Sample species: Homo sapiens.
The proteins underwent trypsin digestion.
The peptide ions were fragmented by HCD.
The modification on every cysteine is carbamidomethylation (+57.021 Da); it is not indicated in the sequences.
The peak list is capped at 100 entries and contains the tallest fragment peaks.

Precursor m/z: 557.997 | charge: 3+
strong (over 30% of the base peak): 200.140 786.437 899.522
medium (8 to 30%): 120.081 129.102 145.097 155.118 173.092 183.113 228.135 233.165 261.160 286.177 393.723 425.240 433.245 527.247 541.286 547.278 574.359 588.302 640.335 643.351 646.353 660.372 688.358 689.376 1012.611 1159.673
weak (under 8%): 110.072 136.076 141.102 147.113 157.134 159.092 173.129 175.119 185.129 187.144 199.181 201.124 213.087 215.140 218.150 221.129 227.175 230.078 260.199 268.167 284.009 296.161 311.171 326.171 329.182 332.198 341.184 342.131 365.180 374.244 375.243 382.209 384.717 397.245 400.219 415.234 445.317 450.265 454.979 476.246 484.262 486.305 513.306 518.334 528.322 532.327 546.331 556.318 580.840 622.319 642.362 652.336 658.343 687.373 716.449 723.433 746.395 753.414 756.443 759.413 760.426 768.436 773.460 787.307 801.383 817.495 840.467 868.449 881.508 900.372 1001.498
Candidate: NITAIFILPDEGKLK, probability 0.99
Modifications: none | Molecular formula: C78H130N18O22 | Calculated mass: 1670.9607 Da | Bonds covered: 12 of 14 | Taxon: Homo sapiens | Precursor neutral mass: 1670.969 Da | Order not shown by the fragments: N1-I2, G12-K13
Peak labels:
mz,ion
120.08,imm. F
129.10,y(1)-H2O+
145.10,int TA-CO
147.11,y(1)+
157.13,int AI-CO
173.09,int TA
185.13,int AI
187.14,int IT-CO
199.18,int IL-CO
200.14,a(2)+
213.09,int PD
215.14,int IT
227.18,int IL
228.14,b(2)+
233.17,int IF-CO
260.20,y(2)+
261.16,int IF
268.17,int ITA-H2O
286.18,int ITA
311.17,b(3)-H2O+
326.17,int LPD
329.18,b(3)+
332.20,int AIF
342.13,int PDE
374.24,int IFI
382.21,b(4)-H2O+
384.72,y(7)-H2O++
393.72,y(7)++
400.22,b(4)+
433.25,int TAIF
445.32,y(4)+
450.27,y(8)++
513.31,b(5)+
527.25,int PDEGK
574.36,y(5)+
640.34,int PDEGKL
642.36,b(6)-H2O+
643.35,b(6)-NH3+
660.37,b(6)+
689.38,y(6)+
768.44,y(7)-H2O+
773.46,b(7)+
786.44,y(7)+
881.51,y(8)-H2O+
899.52,y(8)+
1012.61,y(9)+
1159.67,y(10)+